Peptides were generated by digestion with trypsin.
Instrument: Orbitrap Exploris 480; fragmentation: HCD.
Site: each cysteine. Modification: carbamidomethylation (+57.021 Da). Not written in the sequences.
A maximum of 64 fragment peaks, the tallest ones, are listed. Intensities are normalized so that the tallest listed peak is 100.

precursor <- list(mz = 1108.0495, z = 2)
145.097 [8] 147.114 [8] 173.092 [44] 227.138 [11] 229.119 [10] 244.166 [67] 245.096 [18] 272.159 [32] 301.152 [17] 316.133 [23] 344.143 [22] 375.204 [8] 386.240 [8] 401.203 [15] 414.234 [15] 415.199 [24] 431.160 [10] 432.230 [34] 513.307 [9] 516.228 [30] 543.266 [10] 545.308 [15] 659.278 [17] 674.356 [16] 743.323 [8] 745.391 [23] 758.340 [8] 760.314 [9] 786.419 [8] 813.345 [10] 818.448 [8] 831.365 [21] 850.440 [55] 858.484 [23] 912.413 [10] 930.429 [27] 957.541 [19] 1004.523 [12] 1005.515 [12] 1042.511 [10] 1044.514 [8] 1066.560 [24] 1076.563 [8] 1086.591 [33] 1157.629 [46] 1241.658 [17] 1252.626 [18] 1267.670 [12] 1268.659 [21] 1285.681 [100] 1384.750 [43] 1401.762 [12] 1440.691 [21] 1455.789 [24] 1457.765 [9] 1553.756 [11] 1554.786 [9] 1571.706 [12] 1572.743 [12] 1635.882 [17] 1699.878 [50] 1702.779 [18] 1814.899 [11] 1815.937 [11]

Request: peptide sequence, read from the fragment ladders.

With m/z 1108.0495 and charge 2+, the precursor has a neutral mass of 2214.084 Da.

From a start of water plus a proton (19.018), the y ions read from the C-terminal end:
y1 147.114: +128.096 = K
y2 244.166: +97.052 = P
y3 375.204: +131.038 = M
y4 432.230: +57.026 = G
y5 545.308: +113.078 = L/I
y6 674.356: +129.048 = E
y7 745.391: +71.035 = A
y8 858.484: +113.093 = L/I
y9 957.541: +99.057 = V
y10 1086.591: +129.050 = E
y11 1157.629: +71.038 = A
y12 1285.681: +128.052 = Q
y13 1384.750: +99.069 = V
y14 1455.789: +71.039 = A
y16 1699.878: +244.089 = a gap, perhaps D + E, or M(+15.99) + P
y17 1814.899: +115.021 = D
MH+ - last y ion: 400.19 = an open gap

From a start of one proton (1.007), the b ions read from the N-terminal end:
b2 173.092: +172.085 = a gap, perhaps A + T
b3 272.159: +99.067 = V
b4 401.203: +129.044 = E
b5 516.228: +115.025 = D
b7 760.314: +244.086 = a gap, perhaps D + E, or M(+15.99) + P
b8 831.365: +71.051 = A
b9 930.429: +99.064 = V

The steps fix [gap 172.085]VED[gap 244.086]AVQAEVLAELGMPK, where a mass stands for residues that they leave open. Each L may be isoleucine.

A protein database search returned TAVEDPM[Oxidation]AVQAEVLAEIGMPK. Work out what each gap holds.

172.085 Da is TA, whose residues add up to 172.085.
244.086 Da is PM[Oxidation], whose residues add up to 244.088.
Whole peptide: calculated 2214.091 Da, measured 2214.084.

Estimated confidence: very high
Labelled peaks:
m/z 145.10: a2
m/z 147.11: y1
m/z 173.09: b2
m/z 227.14: y2-NH3
m/z 229.12: int(VE)
m/z 244.17: y2
m/z 245.10: int(PM[Oxidation])
m/z 272.16: b3
m/z 316.13: int(PM[Oxidation]A)
m/z 344.14: int(VED)
m/z 375.20: y3
m/z 401.20: b4
m/z 415.20: y4-NH3
m/z 431.16: int(DPM[Oxidation]A)
m/z 432.23: y4
m/z 516.23: b5
m/z 545.31: y5
m/z 674.36: y6
m/z 745.39: y7
m/z 760.31: b7
m/z 813.35: b8-H2O
m/z 818.45: y16-CH4SO++
m/z 831.37: b8
m/z 850.44: y16++
m/z 858.48: y8
m/z 912.41: b9-H2O
m/z 930.43: b9
m/z 957.54: y9
m/z 1086.59: y10
m/z 1157.63: y11
m/z 1267.67: y12-H2O
m/z 1268.66: y12-NH3
m/z 1285.68: y12
m/z 1384.75: y13
m/z 1455.79: y14
m/z 1635.88: y16-CH4SO
m/z 1699.88: y16
m/z 1814.90: y17